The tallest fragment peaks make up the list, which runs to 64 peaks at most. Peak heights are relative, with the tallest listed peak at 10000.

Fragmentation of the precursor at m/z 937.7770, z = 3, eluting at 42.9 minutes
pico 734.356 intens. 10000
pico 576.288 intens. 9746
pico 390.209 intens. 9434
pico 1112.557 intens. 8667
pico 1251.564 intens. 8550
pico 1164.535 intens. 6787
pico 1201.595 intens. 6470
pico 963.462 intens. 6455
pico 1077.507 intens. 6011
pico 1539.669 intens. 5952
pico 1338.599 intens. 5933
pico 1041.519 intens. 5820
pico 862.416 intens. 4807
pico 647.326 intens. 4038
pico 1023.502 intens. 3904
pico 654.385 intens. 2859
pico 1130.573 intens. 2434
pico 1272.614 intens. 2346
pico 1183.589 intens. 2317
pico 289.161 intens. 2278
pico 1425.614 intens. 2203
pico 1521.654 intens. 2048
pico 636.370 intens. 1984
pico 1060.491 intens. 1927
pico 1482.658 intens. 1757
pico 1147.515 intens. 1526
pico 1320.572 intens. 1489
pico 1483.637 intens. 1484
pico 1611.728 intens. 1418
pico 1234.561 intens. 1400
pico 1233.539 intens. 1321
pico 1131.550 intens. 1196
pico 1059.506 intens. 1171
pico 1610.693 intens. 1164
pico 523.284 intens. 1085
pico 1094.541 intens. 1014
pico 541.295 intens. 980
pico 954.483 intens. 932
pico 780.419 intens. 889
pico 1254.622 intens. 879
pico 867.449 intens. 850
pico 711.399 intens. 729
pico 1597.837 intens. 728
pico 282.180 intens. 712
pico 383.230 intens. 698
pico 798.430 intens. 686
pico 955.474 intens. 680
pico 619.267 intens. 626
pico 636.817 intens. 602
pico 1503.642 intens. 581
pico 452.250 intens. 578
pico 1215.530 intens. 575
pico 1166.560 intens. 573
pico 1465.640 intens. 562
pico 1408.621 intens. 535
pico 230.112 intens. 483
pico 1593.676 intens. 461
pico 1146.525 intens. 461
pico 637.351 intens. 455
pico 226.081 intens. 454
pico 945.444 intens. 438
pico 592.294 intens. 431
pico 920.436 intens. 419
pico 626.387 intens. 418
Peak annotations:
ion	m/z
internal TQ	230.112
b3	282.180
y2	289.161
b4	383.230
y3	390.209
b6-H2O	523.284
b6	541.295
y4	576.288
a7	626.387
b7-H2O	636.370
y5	647.326
b7	654.385
b8	711.399
y6	734.356
b9-H2O	780.419
b9	798.430
y7	862.416
b10-H2O	867.449
y8-H2O	945.444
b11-H2O	954.483
y8	963.462
b12-H2O	1041.519
y9-H2O	1059.506
y9-NH3	1060.491
y9	1077.507
b13-H2O	1112.557
b13	1130.573
y10-H2O	1146.525
y10-NH3	1147.515
y10	1164.535
b14-H2O	1183.589
b14	1201.595
y11-H2O	1233.539
y11-NH3	1234.561
y11	1251.564
b15-H2O	1254.622
y12-H2O	1320.572
y12	1338.599
y13-NH3	1408.621
y13	1425.614
y14-NH3	1465.640
y14	1482.658
y15-H2O	1521.654
y15	1539.669
y16-NH3	1593.676
y16	1610.693
Match: APLTGTIGSSSSAAAGGSSSSNTQSAWTNR, very high, 99%
Mods: none | Molecular formula: C113H183N37O47 | Theoretical neutral mass: 2810.3067 Da | Precursor error: +0.9 ppm | Explained intensity: 88% | Cleavages seen: 22 of 29 | Protein match: Protein YIP (SMACR_00982, A0A8S8ZHH6) | Protein's organism: Sordaria macrospora | Observed mass: 2810.309 Da | Residues the ladder does not order: A1-L3, G5-T6, S10-A13, N29-R30

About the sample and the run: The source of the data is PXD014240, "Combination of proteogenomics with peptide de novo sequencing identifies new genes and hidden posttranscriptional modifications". Species: Sordaria macrospora. Experimental condition: strain: R19027 (wild type); genotype: wild type; genome: PRJNA391581; material: mycelium; time: 7 days; medium: BMM liquid medium; method: trypsin digestion, pH 8. The protease used was trypsin.